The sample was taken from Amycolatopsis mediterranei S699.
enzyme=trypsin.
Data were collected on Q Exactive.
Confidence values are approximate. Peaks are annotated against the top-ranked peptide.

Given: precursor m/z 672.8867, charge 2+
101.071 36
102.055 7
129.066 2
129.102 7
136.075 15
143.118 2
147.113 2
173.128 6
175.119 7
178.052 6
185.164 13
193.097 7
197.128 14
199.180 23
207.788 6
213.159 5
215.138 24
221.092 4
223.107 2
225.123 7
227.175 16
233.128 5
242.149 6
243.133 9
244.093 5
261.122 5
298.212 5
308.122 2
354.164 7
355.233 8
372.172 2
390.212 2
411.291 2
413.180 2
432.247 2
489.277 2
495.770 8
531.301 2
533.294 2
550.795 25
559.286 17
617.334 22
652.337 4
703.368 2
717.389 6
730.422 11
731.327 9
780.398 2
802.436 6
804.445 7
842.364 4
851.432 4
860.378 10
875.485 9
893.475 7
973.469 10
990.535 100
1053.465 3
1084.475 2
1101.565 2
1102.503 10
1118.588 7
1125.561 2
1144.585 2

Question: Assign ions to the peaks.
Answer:
175.119 → y1 +R
617.334 → y6
730.422 → y7 +L
893.475 → y8 +Y
990.535 → y9 +P
495.770 → y9++
1118.588 → y10 +Q
227.175 → b2 +LL
355.233 → b3 +Q
1101.565 → y10-NH3
550.795 → y10-H2O++
199.180 → a2
233.128 → internal PY-CO
242.149 → internal LQ
261.122 → internal PY
559.286 → internal PYLGQ
101.071 → Imm-Q
136.075 → Imm-Y

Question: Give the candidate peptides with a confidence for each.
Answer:
1. LLQPYLGQSGLR [0.99]
Likely co-fragmented peptide: VTHDLTQEEIAQYVGASR, charge 3, m/z 673.00; its peaks: y5 489.277, y6 652.337, y7 780.398, y8 851.432